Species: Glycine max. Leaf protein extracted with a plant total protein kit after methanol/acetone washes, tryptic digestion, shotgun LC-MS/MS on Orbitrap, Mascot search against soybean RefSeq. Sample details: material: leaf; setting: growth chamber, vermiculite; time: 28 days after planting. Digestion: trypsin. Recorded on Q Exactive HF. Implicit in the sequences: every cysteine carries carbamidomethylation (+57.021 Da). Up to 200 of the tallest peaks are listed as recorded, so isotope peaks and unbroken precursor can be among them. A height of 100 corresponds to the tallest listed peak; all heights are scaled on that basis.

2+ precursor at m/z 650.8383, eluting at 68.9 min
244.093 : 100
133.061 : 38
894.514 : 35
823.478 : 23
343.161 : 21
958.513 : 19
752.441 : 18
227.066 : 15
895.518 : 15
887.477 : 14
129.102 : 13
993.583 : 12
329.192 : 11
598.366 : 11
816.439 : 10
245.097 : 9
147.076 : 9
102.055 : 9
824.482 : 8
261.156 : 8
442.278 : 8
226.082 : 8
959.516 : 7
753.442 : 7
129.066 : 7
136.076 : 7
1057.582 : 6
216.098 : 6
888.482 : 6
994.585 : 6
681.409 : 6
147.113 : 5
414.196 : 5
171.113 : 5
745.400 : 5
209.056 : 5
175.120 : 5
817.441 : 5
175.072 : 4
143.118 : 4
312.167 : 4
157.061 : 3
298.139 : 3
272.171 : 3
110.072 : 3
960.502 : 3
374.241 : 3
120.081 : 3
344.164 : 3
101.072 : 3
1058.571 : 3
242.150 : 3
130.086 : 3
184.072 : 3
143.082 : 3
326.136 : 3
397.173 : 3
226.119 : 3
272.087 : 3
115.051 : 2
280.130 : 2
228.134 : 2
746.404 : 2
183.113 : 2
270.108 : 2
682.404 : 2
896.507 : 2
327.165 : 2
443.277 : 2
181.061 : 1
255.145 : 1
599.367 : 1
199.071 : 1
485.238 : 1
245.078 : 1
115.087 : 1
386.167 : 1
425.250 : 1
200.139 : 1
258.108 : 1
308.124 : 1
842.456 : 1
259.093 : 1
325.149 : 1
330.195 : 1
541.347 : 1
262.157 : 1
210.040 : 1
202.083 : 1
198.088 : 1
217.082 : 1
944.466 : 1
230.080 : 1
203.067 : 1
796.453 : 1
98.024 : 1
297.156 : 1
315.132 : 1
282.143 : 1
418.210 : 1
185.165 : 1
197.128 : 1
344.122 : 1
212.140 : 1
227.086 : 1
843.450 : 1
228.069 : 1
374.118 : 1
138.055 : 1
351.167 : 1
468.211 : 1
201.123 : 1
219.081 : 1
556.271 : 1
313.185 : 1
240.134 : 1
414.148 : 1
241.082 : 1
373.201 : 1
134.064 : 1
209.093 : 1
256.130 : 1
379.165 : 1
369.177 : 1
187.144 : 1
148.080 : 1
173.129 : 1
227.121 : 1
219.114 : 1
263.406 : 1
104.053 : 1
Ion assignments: 175.120: y1 +R, 272.171: y2 +P, 329.192: y3 +G, 442.278: y4 +L, 541.347: y5 +V, 598.366: y6 +G, 745.400: y7 +M(+15.99), 373.201: y7(2+), 816.439: y8 +A, 887.477: y9 +A, 958.513: y10 +A, 1057.582: y11 +V, 244.093: b2 +DQ, 343.161: b3 +V, 414.196: b4 +A, 485.238: b5 +A, 556.271: b6 +A, 255.145: y2-NH3, 312.167: y3-NH3, 425.250: y4-NH3, 681.409: y7-CH4SO, 752.441: y8-CH4SO, 823.478: y9-CH4SO, 894.514: y10-CH4SO, 993.583: y11-CH4SO, 226.082: b2-H2O, 227.066: b2-NH3, 325.149: b3-H2O, 326.136: b3-NH3, 397.173: b4-NH3, 468.211: b5-NH3, 216.098: a2, 115.087: internal-AA-CO, 143.082: internal-AA, 143.118: internal-VA-CO, 171.113: internal-VA, 200.139: internal-QV-CO, 219.081: internal-AM(+15.99), 228.134: internal-QV, 242.150: internal-VAA, 313.185: internal-VAAA, 101.072: Imm-Q, 104.053: Imm-M, 227.086: b2-H2O+i, 228.069: b2-NH3+i, 245.097: b2+i, 330.195: y3+i, 344.164: b3+i, 443.277: y4+i, 599.367: y6+i, 746.404: y7+i, 753.442: y8-CH4SO+i, 817.441: y8+i, 824.482: y9-CH4SO+i, 888.482: y9+i, 895.518: y10-CH4SO+i, 959.516: y10+i, 994.585: y11-CH4SO+i
Interpretation: DQVAAAM(+15.99)GVLGPR
Reliability: firm
Formula: C54H93N17O18S
Calculated mass: 1299.6605 Da
Error: +1.2 ppm
Share of listed intensity explained: 70%